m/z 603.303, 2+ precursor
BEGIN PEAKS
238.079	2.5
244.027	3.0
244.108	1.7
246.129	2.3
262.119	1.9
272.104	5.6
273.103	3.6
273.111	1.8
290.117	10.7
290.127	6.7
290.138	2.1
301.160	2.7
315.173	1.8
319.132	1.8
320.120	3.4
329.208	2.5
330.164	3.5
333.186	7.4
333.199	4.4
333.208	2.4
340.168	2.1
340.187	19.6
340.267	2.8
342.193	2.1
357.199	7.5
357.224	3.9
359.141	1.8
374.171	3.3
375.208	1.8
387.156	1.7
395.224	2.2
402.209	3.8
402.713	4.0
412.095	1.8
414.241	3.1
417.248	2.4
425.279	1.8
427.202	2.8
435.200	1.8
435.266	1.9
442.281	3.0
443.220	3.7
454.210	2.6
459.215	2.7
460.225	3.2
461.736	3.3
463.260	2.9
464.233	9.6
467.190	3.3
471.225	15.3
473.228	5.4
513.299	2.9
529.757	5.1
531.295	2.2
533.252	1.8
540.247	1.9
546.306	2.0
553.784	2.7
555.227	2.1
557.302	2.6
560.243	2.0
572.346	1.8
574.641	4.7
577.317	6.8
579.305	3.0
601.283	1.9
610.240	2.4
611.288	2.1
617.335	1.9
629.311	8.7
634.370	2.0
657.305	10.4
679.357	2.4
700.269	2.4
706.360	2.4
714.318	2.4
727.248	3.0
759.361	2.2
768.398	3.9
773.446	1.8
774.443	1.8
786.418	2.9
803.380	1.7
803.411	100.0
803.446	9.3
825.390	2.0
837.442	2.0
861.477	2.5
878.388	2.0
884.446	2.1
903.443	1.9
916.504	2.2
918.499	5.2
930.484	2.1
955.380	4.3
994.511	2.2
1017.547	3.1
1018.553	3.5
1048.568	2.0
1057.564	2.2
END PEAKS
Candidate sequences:
1) GMTIPELMWK, probability 99%
PTMs: none
Monoisotopic mass: 1204.5984 Da
Share of listed intensity explained: 44%
Bond coverage: 6 of 9
From protein: Aconitase-ribosomal protein bL21m fusion protein (aco2, Q9P7D4)
Organism: Schizosaccharomyces pombe
Order not shown by the fragments: G1-M2, M8-K10
Identified fragments: 262.119 = a3, 272.104 = b3-H2O, 290.117 = b3, 340.187 = IPE internal, 402.209 = y6++, 464.233 = y3, 471.225 = PELM internal, 577.317 = y4, 611.288 = b6-H2O, 657.305 = PELMW internal, 706.360 = y5, 803.411 = y6, 916.504 = y7, 1017.547 = y8, 1018.553 = y8 isotope

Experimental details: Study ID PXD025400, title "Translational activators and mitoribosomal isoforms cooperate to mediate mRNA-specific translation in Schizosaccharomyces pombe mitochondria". Biological source: Schizosaccharomyces pombe 927. The study identifies translational activators (Cbp7, Cbp8) and partners controlling Cytb and Cox1 synthesis in fission yeast mitochondria. cMyc-tagged Cbp7, Mrh5 and Ppr4 were immunoprecipitated from mitochondrial extracts, with an untagged wild type as control, and co-purifying proteins were identified by LC-MS/MS. The sample: material: mitochondria; extract: anti-cMyc immunoprecipitate. Digest: trypsin. For these measurements the instrument was timsTOF Pro.